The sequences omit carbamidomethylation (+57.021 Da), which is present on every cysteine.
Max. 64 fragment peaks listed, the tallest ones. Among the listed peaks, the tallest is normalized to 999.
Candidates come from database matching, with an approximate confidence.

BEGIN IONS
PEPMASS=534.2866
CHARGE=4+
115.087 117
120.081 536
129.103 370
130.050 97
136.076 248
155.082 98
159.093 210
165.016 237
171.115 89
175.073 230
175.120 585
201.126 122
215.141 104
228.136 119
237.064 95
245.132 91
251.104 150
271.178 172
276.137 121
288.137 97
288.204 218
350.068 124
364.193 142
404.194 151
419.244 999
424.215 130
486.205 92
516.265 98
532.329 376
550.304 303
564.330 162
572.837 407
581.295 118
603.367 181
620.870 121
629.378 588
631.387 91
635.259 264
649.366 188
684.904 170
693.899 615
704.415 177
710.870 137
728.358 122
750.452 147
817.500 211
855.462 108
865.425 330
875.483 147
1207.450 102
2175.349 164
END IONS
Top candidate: MKDMELELLRGSQAIMLR
Confidence in the match: high
PTMs: none
Elemental formula: C90H160N26O27S3
Monoisotopic mass: 2133.1108 Da
Error: +3.0 ppm
Matched intensity: 47%
Bonds covered: 10 of 17
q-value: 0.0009
Protein: Laminin subunit beta-3 (LAMB3, Q13751)
Species: Homo sapiens
Measured neutral mass: 2133.117 Da
Residues the ladder does not order: M1-E5, L9-R10, G11-Q13
What each peak is:
y1+ 175.120
internal-IM 245.132
y2-NH3+ 271.178
y2+ 288.204
y3+ 419.244
y4+ 532.329
y10-NH3++ 564.330
y10++ 572.837
y5+ 603.367
y11-NH3++ 620.870
y11++ 629.378
b5+ 635.259
y12-H2O++ 684.904
y12++ 693.899
y13++ 750.452
y8+ 875.483

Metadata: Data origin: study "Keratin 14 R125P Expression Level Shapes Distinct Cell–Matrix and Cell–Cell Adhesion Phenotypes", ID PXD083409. This one is from Homo sapiens. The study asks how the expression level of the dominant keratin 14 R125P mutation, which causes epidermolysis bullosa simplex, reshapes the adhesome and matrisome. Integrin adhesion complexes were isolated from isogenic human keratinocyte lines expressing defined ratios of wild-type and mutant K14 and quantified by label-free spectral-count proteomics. Conditions of this sample: material: integrin adhesion complexes from keratinocytes; time: 72 h culture; extract: DTBP-crosslinked integrin adhesion complex isolation, in-gel trypsin digestion. The protein sample was treated with trypsin for digestion. These spectra were measured on Q Exactive HF.